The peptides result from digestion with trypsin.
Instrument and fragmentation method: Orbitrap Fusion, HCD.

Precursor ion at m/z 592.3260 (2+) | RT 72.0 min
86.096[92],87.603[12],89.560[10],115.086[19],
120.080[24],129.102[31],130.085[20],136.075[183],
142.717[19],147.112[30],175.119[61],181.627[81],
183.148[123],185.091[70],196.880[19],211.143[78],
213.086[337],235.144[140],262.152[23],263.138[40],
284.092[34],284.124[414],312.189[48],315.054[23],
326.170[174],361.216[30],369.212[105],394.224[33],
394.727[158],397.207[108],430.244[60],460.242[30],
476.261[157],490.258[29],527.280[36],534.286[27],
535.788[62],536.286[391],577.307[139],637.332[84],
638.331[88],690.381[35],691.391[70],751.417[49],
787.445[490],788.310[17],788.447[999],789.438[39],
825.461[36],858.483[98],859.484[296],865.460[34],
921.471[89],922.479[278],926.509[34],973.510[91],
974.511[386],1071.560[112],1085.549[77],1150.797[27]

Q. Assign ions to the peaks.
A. 175.119 y1, 476.261 y4, 577.307 y5, 787.445 y7, 394.224 y7(2+), 858.483 y8, 973.510 y9, 535.788 y10(2+), 211.143 b2, 326.170 b3, 397.207 b4, 183.148 a2, 369.212 a4, 284.124 PDA internal, 312.189 PIT internal, 86.096 imm. L/I, 120.080 imm. F

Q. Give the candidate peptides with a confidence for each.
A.
1. LPDAPITPGFR [99%]

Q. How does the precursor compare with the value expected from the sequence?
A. The computed m/z is 592.3271; the error is therefore -1.9 ppm.

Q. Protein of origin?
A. Putative glycylpeptide N-tetradecanoyltransferase 2 (NMT2, Q94L32), residues 262 to 272 (not unique: other genes encoding it, 4).

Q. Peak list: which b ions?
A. b2, b3 and b4.